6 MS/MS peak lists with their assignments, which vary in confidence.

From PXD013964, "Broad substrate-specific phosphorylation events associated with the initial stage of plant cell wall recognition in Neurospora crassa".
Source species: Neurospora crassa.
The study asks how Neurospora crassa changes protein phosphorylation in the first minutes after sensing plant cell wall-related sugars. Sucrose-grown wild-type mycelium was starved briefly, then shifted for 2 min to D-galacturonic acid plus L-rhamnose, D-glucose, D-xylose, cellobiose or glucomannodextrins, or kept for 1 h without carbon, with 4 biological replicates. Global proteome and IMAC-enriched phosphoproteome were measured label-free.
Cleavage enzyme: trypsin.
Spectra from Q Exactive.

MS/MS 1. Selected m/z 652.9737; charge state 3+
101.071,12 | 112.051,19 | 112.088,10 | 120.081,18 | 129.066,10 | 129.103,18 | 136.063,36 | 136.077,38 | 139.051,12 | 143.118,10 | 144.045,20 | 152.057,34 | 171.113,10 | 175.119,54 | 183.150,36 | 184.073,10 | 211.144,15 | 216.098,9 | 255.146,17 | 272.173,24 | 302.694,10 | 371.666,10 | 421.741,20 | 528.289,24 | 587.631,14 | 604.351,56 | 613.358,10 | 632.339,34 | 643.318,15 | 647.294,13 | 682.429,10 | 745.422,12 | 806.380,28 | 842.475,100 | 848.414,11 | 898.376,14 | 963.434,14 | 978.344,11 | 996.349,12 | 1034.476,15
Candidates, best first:
1. RNNSSGGS[+79.9663]SSVPLSQIER at M+2 (35%)
2. RNNS[+79.9663]SGGSSSVPLSQIER at M+2 (25%)
3. RNNSS[+79.9663]GGSSSVPLSQIER at M+2 (25%)
Ion assignments, assuming the first:
101.071,12 <imm(Q)> | 112.051,19 <?> | 112.088,10 <imm(R-NH3)> | 120.081,18 <?> | 129.066,10 <?> | 129.103,18 <?> | 136.063,36 <?> | 136.077,38 <?> | 139.051,12 <?> | 143.118,10 <?> | 144.045,20 <?> | 152.057,34 <?> | 171.113,10 <?> | 175.119,54 <y1+> | 183.150,36 <?> | 184.073,10 <?> | 211.144,15 <?> | 216.098,9 <?> | 255.146,17 <?> | 272.173,24 <?> | 302.694,10 <?> | 371.666,10 <b8-H3PO4++> | 421.741,20 <y7++> | 528.289,24 <?> | 587.631,14 <?> | 604.351,56 <?> | 613.358,10 <?> | 632.339,34 <y5+> | 643.318,15 <?> | 647.294,13 <?> | 682.429,10 <?> | 745.422,12 <y6+> | 806.380,28 <?> | 842.475,100 <y7+> | 848.414,11 <?> | 898.376,14 <?> | 963.434,14 <?> | 978.344,11 <?> | 996.349,12 <b10-H2O+> | 1034.476,15 <?>

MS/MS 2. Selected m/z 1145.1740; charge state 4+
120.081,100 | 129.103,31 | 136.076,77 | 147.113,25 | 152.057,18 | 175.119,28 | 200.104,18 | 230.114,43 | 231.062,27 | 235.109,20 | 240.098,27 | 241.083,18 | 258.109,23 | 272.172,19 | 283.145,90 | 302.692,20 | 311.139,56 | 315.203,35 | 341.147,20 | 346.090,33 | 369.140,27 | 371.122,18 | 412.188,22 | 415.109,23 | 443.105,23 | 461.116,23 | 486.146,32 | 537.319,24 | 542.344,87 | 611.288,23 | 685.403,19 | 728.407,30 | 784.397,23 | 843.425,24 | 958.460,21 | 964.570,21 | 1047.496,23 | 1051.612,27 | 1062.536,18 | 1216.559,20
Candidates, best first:
1. YFTQAQEQELAS[+79.9663]DDDFEDDDDDDVDEDDEEDDADARPAK at M+1 (65%)
2. YFTQAQEQ[+0.9840]ELAS[+79.9663]DDDFEDDDDDDVDEDDEEDDADARPAK (10%)
3. YFTQAQ[+0.9840]EQELAS[+79.9663]DDDFEDDDDDDVDEDDEEDDADARPAK (10%)
Ion assignments, assuming the first:
120.081,100 <imm(F)> | 129.103,31 <y1-H2O+> | 136.076,77 <imm(Y)> | 147.113,25 <y1+> | 152.057,18 <?> | 175.119,28 <?> | 200.104,18 <int. QA> | 230.114,43 <int. TQ> | 231.062,27 <int. DD> | 235.109,20 <?> | 240.098,27 <int. QE-H2O> | 241.083,18 <?> | 258.109,23 <int. QE> | 272.172,19 <?> | 283.145,90 <a2+> | 302.692,20 <?> | 311.139,56 <b2+> | 315.203,35 <y3+> | 341.147,20 <?> | 346.090,33 <int. DDD> | 369.140,27 <?> | 371.122,18 <?> | 412.188,22 <b3+> | 415.109,23 <?> | 443.105,23 <?> | 461.116,23 <int. DDDD> | 486.146,32 <?> | 537.319,24 <?> | 542.344,87 <y5+> | 611.288,23 <b5+> | 685.403,19 <?> | 728.407,30 <y7+> | 784.397,23 <?> | 843.425,24 <y8+> | 958.460,21 <y9+> | 964.570,21 <?> | 1047.496,23 <?> | 1051.612,27 <?> | 1062.536,18 <?> | 1216.559,20 <y11+>

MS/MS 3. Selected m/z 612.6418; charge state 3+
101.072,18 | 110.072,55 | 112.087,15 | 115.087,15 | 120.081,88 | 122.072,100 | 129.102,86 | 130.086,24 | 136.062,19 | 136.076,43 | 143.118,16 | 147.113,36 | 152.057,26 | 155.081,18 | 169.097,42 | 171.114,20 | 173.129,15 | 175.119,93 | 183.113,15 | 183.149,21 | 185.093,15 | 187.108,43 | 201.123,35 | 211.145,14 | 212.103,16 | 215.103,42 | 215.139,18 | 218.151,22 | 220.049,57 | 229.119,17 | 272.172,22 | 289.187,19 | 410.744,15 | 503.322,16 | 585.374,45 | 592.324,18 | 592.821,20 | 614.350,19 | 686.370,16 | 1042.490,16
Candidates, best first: unassigned

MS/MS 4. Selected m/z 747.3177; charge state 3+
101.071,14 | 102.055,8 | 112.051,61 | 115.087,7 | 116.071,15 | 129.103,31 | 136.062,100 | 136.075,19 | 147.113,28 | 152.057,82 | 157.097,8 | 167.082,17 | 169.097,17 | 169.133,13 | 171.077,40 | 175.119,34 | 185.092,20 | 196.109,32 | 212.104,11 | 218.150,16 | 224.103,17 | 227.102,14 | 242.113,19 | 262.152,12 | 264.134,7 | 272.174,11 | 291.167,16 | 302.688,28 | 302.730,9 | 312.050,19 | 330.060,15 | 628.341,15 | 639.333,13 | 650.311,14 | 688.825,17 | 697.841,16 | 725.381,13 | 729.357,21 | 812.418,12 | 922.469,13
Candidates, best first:
1. S[+79.9663]TAPSTAGNSADEGTSSGSYLAK at M+1 (45%)
2. ST[+79.9663]APSTAGNSADEGTSSGSYLAK at M+1 (20%)
3. STAPS[+79.9663]TAGNSADEGTSSGSYLAK at M+1 (5%)
4. STAPSTAGNS[+79.9663]ADEGTSSGSYLAK at M+1 (5%)
Ion assignments, assuming the first:
101.071,14 <?> | 102.055,8 <imm(E)> | 112.051,61 <?> | 115.087,7 <?> | 116.071,15 <?> | 129.103,31 <y1-H2O+> | 136.062,100 <?> | 136.075,19 <imm(Y)> | 147.113,28 <y1+> | 152.057,82 <?> | 157.097,8 <?> | 167.082,17 <?> | 169.097,17 <?> | 169.133,13 <?> | 171.077,40 <b2-H3PO4+> | 175.119,34 <?> | 185.092,20 <?> | 196.109,32 <?> | 212.104,11 <?> | 218.150,16 <y2+> | 224.103,17 <?> | 227.102,14 <?> | 242.113,19 <b3-H3PO4+> | 262.152,12 <?> | 264.134,7 <?> | 272.174,11 <?> | 291.167,16 <y5++> | 302.688,28 <?> | 302.730,9 <?> | 312.050,19 <?> | 330.060,15 <?> | 628.341,15 <?> | 639.333,13 <?> | 650.311,14 <?> | 688.825,17 <?> | 697.841,16 <?> | 725.381,13 <y7+> | 729.357,21 <?> | 812.418,12 <y8+> | 922.469,13 <?>

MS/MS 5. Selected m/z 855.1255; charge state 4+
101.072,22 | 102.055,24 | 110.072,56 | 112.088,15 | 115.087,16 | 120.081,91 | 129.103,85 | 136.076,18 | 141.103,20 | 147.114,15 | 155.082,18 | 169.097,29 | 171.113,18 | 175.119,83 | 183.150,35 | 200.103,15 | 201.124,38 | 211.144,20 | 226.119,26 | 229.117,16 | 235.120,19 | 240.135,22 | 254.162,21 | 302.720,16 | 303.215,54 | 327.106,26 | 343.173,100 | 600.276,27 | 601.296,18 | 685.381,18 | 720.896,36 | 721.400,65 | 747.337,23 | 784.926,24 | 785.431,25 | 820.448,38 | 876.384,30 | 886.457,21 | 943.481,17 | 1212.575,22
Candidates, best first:
1. ARQDEFEES[+79.9663]DDEDMAQANGVFKPNGPQRR at M+1 (90%)
Molecular formula: C137H211N44O55PS; Explained intensity: 42%
Ion assignments:
101.072,22 <imm(Q)> | 102.055,24 <imm(E)> | 110.072,56 <?> | 112.088,15 <imm(R-NH3)> | 115.087,16 <?> | 120.081,91 <imm(F)> | 129.103,85 <?> | 136.076,18 <?> | 141.103,20 <?> | 147.114,15 <?> | 155.082,18 <?> | 169.097,29 <?> | 171.113,18 <?> | 175.119,83 <y1+> | 183.150,35 <?> | 200.103,15 <?> | 201.124,38 <?> | 211.144,20 <?> | 226.119,26 <?> | 229.117,16 <?> | 235.120,19 <?> | 240.135,22 <?> | 254.162,21 <?> | 302.720,16 <?> | 303.215,54 <?> | 327.106,26 <?> | 343.173,100 <?> | 600.276,27 <b5+> | 601.296,18 <?> | 685.381,18 <y12++> | 720.896,36 <y13++> | 721.400,65 <y13++ iso1> | 747.337,23 <b6+> | 784.926,24 <y14++> | 785.431,25 <y14++ iso1> | 820.448,38 <y15++> | 876.384,30 <b7+> | 886.457,21 <?> | 943.481,17 <y17++> | 1212.575,22 <?>

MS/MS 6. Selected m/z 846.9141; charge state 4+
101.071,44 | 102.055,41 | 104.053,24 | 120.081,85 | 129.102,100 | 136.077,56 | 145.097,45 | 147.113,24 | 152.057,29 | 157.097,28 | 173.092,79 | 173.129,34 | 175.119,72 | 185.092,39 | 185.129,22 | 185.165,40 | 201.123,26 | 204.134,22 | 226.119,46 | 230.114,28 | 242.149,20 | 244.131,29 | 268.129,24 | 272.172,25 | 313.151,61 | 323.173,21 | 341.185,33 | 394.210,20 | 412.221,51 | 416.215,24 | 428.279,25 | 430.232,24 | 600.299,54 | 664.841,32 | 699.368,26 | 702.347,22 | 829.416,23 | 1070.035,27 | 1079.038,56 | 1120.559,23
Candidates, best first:
1. TAASVPSSSLQVPSTQSSIQPQFDSLGSS[+79.9663]PRR at M+2 (40%)
2. TAASVPSSSLQVPSTQSSIQPQFDS[+79.9663]LGSSPRR at M+2 (5%)
3. TAASVPSSSLQVPSTQSSIQPQFDSLGS[+79.9663]SPRR at M+2 (5%)
Ion assignments, assuming the first:
101.071,44 <imm(Q)> | 102.055,41 <?> | 104.053,24 <?> | 120.081,85 <imm(F)> | 129.102,100 <?> | 136.077,56 <?> | 145.097,45 <a2+> | 147.113,24 <?> | 152.057,29 <?> | 157.097,28 <int. PS-CO> | 173.092,79 <b2+> | 173.129,34 <int. SL-CO> | 175.119,72 <y1+> | 185.092,39 <int. PS> | 185.129,22 <?> | 185.165,40 <?> | 201.123,26 <int. SL> | 204.134,22 <?> | 226.119,46 <b3-H2O+> | 230.114,28 <int. TQ> | 242.149,20 <int. LQ> | 244.131,29 <b3+> | 268.129,24 <?> | 272.172,25 <?> | 313.151,61 <b4-H2O+> | 323.173,21 <?> | 341.185,33 <?> | 394.210,20 <?> | 412.221,51 <b5-H2O+> | 416.215,24 <int. SSLQ> | 428.279,25 <y3+> | 430.232,24 <b5+> | 600.299,54 <int. PSSSLQ> | 664.841,32 <y12-H3PO4++> | 699.368,26 <?> | 702.347,22 <?> | 829.416,23 <?> | 1070.035,27 <?> | 1079.038,56 <y20-H3PO4++> | 1120.559,23 <?>